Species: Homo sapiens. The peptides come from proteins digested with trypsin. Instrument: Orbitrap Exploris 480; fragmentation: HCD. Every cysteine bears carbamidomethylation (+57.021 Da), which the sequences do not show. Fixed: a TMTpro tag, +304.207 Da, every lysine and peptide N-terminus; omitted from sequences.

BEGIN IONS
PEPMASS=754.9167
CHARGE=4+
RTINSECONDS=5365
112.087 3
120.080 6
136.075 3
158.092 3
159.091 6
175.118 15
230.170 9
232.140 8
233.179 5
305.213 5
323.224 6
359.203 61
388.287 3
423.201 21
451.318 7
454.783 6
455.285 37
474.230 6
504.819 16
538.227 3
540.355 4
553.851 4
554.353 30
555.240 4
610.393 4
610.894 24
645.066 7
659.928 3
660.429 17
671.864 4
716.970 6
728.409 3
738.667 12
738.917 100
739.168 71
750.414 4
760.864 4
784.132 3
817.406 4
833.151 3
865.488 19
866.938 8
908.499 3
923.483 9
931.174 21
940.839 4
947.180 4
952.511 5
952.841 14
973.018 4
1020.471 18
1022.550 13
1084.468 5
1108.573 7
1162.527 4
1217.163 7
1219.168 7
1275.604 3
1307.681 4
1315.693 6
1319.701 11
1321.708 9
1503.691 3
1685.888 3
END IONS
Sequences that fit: {"KGDVVIVLTGWRPGSGFTN[Deamidated]TM[Oxidation]R": "good, 90%"}
PTMs: deamidation on N19 and oxidation on M21; Theoretical neutral mass: 3015.6461 Da; Precursor error: -2.8 ppm; Share of listed intensity explained: 66%; Bonds covered: 10 of 21; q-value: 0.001; Protein: Pyruvate kinase PKM (PKM, P14618); Location: 505-526; Neutral mass: 3015.638 Da
Peak identities: 738.92 -> precursor-CH4SO 4+, 739.17 -> precursor-CH4SO 4+ M+1, 359.20 -> y3-CH4SO, 455.29 -> b3 2+, 554.35 -> b5 2+, 610.89 -> b6 2+, 423.20 -> y3, 865.49 -> b19 3+, 1020.47 -> y10-CH4SO, 660.43 -> b7 2+, 504.82 -> b4 2+, 175.12 -> y1, 645.07 -> b12 3+, 716.97 -> b8 2+, 120.08 -> F immonium, 474.23 -> y4-CH4SO, 159.09 -> W immonium, 305.21 -> intact tag, 1084.47 -> y10, 750.41 -> precursor-H2O 4+, 112.09 -> R-NH3 immonium, 158.09 -> y1-NH3, 538.23 -> y4